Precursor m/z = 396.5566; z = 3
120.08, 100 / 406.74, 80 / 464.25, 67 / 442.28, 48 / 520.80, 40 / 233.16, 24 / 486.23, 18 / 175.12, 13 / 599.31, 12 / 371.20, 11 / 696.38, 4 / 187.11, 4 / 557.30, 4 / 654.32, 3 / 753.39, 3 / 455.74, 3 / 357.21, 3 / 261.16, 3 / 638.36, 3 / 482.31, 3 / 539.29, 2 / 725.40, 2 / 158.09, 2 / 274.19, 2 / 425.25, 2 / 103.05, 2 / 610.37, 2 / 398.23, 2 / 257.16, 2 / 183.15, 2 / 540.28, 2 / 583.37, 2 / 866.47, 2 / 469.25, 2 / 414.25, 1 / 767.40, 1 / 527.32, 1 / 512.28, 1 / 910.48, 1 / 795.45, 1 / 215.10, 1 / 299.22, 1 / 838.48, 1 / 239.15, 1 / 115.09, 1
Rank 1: FLDVRDPAVR (prob. 99%)
Modifications: none
Intensity explained: 90%
Cleavages seen: 8 of 9
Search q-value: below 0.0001
Source protein: Nitroreductase (Amuc_1440, B2UKY9)
Protein positions: 53-62
Species: Akkermansia muciniphila
Precursor neutral mass: 1186.648 Da
Residues whose order the peaks leave open: P7-A8
Matched peaks:
* 120.08 = immonium F
* 158.09 = y(1)-NH3
* 175.12 = y(1)
* 187.11 = DV-CO internal
* 215.10 = DV internal
* 233.16 = a(2)
* 257.16 = y(2)-NH3
* 261.16 = b(2)
* 274.19 = y(2)
* 357.21 = y(6) 2+
* 371.20 = DVR internal
* 406.74 = y(7) 2+
* 425.25 = y(4)-NH3
* 442.28 = y(4)
* 455.74 = y(8)-NH3 2+
* 464.25 = y(8) 2+
* 486.23 = DVRD internal
* 512.28 = y(9)-NH3 2+
* 520.80 = y(9) 2+
* 539.29 = y(5)-H2O
* 540.28 = y(5)-NH3
* 557.30 = y(5)
* 696.38 = y(6)-NH3
* 795.45 = y(7)-NH3
* 910.48 = y(8)-NH3

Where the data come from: Derived from Akkermansia muciniphila ATCC BAA-835. Proteolysis: trypsin. Tandem mass spectra were obtained on Orbitrap Exploris 480 by means of HCD fragmentation.